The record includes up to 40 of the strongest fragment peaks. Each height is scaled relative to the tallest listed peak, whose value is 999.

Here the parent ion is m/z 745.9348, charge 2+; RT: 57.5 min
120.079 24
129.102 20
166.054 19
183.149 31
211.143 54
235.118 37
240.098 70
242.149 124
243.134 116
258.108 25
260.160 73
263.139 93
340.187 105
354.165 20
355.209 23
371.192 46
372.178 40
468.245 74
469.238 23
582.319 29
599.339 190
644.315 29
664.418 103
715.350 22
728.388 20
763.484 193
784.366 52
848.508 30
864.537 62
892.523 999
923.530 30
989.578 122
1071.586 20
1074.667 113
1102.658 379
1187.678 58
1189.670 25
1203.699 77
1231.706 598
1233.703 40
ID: TPRPVIVEPLEQL - 0.99
Calculated mass: 1489.8504 Da; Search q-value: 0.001; Protein match: Splicing factor, proline- and glutamine-rich (SFPQ, P23246); Residues: 441-453; Taxon: Homo sapiens; Neutral mass: 1489.855 Da; Residues the ladder does not order: T1-R3, P4-I6, Q12-L13
Interpreted peaks: [(260.160, "y2"), (599.339, "y5"), (728.388, "y6"), (355.209, "b3"), (664.418, "b6"), (763.484, "b7"), (892.523, "b8"), (989.578, "b9"), (1102.658, "b10"), (1231.706, "b11"), (242.149, "y2-H2O"), (243.134, "y2-NH3"), (371.192, "y3-H2O"), (372.178, "y3-NH3"), (582.319, "y5-NH3"), (1074.667, "a10"), (183.149, "PL-CO internal"), (211.143, "PL internal"), (240.098, "EQ-H2O internal"), (258.108, "EQ internal"), (340.187, "EPL internal"), (468.245, "PLEQ internal")]

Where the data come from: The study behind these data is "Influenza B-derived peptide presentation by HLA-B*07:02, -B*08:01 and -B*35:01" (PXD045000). Sample species: Homo sapiens. These are peptides measured without any protease digest. Mass spectrometer used: Q Exactive.